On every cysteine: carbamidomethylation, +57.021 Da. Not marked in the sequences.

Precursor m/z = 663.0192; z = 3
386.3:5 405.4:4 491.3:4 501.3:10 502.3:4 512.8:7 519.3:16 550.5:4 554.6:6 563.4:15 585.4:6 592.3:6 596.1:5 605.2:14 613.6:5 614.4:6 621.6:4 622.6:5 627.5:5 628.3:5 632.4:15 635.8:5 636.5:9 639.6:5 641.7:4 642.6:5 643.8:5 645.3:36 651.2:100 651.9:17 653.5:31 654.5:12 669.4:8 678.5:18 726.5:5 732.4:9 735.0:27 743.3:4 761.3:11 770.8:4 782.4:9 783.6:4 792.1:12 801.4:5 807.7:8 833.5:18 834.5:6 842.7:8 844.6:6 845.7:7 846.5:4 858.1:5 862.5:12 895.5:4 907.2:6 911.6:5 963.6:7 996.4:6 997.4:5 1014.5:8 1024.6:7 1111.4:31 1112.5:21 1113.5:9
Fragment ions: y4 at 519.3, y5 +L at 632.4, y6 +E at 761.3, y7 +T at 862.5, y8 +T at 963.6, b8 at 911.6, b9 +L at 1024.6, b9++ at 512.8, b10++ +T at 563.4, b12++ +TE at 678.5, b13++ +L at 735.0, b14++ +N at 792.1, b15++ +T at 842.7, b16++ +E at 907.2, y4-H2O at 501.3, b12-H2O++ at 669.4, b15-H2O++ at 833.5
Assignment: KALNQVEQLTTELNTER
Chance of being right: 99%
Formula: C83H143N25O31 | Monoisotopic mass: 1986.0382 Da | Error: -1.2 ppm | Neutral mass: 1986.036 Da | Residues whose order the peaks leave open: K1-Q8

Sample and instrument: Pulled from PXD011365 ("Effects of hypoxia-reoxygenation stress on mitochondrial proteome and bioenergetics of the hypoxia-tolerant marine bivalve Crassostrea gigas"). Taxonomy: Magallana gigas. The sample: material: gill mitochondria; extract: phosphoprotein-enriched mitochondrial proteins. The sample was digested using trypsin. How were the ions fragmented? By CID. The fragment scans are low resolution (about ±0.5 m/z).